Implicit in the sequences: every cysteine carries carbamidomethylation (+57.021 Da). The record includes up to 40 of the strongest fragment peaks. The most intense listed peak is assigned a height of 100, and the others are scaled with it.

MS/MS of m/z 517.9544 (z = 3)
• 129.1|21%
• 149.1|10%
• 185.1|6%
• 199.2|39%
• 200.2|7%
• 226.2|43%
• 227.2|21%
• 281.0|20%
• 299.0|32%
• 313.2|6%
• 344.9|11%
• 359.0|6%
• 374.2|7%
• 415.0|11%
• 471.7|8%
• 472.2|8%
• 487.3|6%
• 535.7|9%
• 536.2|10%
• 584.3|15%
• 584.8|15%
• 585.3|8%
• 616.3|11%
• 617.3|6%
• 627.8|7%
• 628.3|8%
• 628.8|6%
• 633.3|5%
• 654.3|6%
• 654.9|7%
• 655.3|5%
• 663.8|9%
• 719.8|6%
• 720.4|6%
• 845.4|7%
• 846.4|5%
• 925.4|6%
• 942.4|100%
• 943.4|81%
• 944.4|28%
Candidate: LLASPKPNDELAQR (99%)
Elemental formula: C67H114N20O22
Cleavages seen: 10 of 13
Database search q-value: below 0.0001
Taxon: Trichodesmium erythraeum
Observed mass: 1550.841 Da
Stretches of unproven order: N8-D9, A12-R14
Labelled peaks: y_3 = 374.2 | y_4 = 487.3 | y_5 = 616.3 | y_7 = 845.4 | y_8 = 942.4 | y_8^2 = 471.7 | y_9^2 = 536.2 | y_10^2 = 584.3 | y_11^2 = 628.3 | y_12^2 = 663.8 | y_13^2 = 719.8 | y_8-NH3 = 925.4 | y_12-H2O^2 = 654.3 | a_2 = 199.2

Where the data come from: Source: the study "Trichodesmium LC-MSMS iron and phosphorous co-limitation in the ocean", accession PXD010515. This sample is of Trichodesmium erythraeum IMS101 origin. Peptides were generated by digestion with trypsin. Recorded on Orbitrap Fusion. MS2 resolution: low (0.5 m/z tolerance).